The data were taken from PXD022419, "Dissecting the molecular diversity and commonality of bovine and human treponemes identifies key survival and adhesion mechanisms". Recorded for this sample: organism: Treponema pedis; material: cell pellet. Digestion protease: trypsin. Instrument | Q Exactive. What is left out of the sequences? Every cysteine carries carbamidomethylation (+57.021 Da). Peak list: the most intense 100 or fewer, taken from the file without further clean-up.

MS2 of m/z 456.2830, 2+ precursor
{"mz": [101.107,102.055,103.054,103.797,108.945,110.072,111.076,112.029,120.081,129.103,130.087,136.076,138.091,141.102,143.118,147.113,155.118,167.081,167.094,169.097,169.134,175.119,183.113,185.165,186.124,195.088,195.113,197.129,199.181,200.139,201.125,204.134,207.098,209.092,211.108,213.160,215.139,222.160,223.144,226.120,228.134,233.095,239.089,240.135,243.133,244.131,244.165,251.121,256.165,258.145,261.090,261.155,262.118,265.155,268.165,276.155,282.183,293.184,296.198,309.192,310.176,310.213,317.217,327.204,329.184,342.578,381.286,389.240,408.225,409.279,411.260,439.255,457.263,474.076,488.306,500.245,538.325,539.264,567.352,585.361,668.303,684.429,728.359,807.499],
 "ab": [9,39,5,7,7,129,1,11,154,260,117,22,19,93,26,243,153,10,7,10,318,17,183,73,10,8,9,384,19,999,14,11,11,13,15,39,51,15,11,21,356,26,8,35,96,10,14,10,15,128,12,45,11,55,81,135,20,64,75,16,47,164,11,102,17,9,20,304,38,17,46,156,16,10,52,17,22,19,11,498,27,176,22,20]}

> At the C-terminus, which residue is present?
Lysine, symbol K.

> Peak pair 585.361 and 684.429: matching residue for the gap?
gap=99.068; residue=valine (V); residue mass=99.068

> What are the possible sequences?
NLVPVLEK - 0.99

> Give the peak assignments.
101.107 = imm(K), 102.055 = imm(E), 129.103 = y1-H2O, 130.087 = y1-NH3, 147.113 = y1, 169.134 = internal-VP-CO, 185.165 = internal-LV-CO, 197.129 = internal-VP, 200.139 = a2, 211.108 = b2-NH3, 213.160 = internal-LV, 215.139 = internal-LE-CO, 228.134 = b2, 243.133 = internal-LE, 258.145 = y2-H2O, 276.155 = y2, 293.184 = y5²⁺, 296.198 = internal-VPV, 309.192 = b3-H2O, 310.176 = b3-NH3, 310.213 = internal-LVP, 327.204 = b3, 389.240 = y3, 409.279 = internal-LVPV, 439.255 = internal-PVLE, 488.306 = y4, 567.352 = y5-H2O, 585.361 = y5, 684.429 = y6